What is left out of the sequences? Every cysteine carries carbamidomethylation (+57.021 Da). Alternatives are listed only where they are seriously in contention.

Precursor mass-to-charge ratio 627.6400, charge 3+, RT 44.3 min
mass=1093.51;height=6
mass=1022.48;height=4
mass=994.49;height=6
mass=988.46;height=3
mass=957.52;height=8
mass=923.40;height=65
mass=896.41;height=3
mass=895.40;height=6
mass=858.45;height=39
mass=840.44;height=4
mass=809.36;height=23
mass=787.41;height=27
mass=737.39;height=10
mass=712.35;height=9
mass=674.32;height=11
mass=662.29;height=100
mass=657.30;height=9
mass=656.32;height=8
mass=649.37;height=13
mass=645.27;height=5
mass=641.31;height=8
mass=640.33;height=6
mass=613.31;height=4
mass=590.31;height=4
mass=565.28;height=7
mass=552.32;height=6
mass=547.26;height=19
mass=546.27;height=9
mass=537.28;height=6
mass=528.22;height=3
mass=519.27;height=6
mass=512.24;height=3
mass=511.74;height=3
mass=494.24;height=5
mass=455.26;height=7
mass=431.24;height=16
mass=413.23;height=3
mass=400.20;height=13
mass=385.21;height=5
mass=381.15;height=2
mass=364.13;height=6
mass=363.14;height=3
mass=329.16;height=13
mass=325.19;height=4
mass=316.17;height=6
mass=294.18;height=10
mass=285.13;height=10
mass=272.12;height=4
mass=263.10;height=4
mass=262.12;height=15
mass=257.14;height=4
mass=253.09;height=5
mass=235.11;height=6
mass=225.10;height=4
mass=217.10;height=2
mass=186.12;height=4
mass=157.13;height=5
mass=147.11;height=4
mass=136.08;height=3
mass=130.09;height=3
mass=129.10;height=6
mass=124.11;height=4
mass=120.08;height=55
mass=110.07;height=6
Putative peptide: RGDAFDFNVALQDHFK via the M+1 peak, strong
Modified residues: none | Monoisotopic mass: 1878.9013 Da | Explained intensity: 80% | Bond coverage: 13 of 15 | Order not shown by the fragments: R1-D3
Fragment annotation: 110.07 -> imm. H, 120.08 -> imm. F, 129.10 -> y_1-H2O, 130.09 -> y_1-NH3, 147.11 -> y_1, 225.10 -> internal-DH-CO, 235.11 -> internal-FD-CO, 253.09 -> internal-DH, 257.14 -> internal-HF-CO, 262.12 -> internal-FN, 263.10 -> internal-FD, 285.13 -> internal-HF, 294.18 -> y_2, 329.16 -> b_3, 381.15 -> internal-QDH, 385.21 -> y_6-H2O^2, 400.20 -> b_4, 413.23 -> y_3-H2O, 431.24 -> y_3, 494.24 -> internal-LQDH, 511.74 -> b_9^2, 512.24 -> b_9^2 iso1, 519.27 -> a_5, 528.22 -> internal-QDHF, 546.27 -> y_4, 547.26 -> b_5, 645.27 -> b_6-NH3, 656.32 -> y_5-H2O, 657.30 -> y_5-NH3, 662.29 -> b_6, 674.32 -> y_5, 787.41 -> y_6, 809.36 -> b_7, 840.44 -> y_7-H2O, 858.45 -> y_7, 923.40 -> b_8, 957.52 -> y_8, 1022.48 -> b_9, 1093.51 -> b_10

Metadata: This sample is of Homo sapiens origin. Precursor fragmentation: HCD.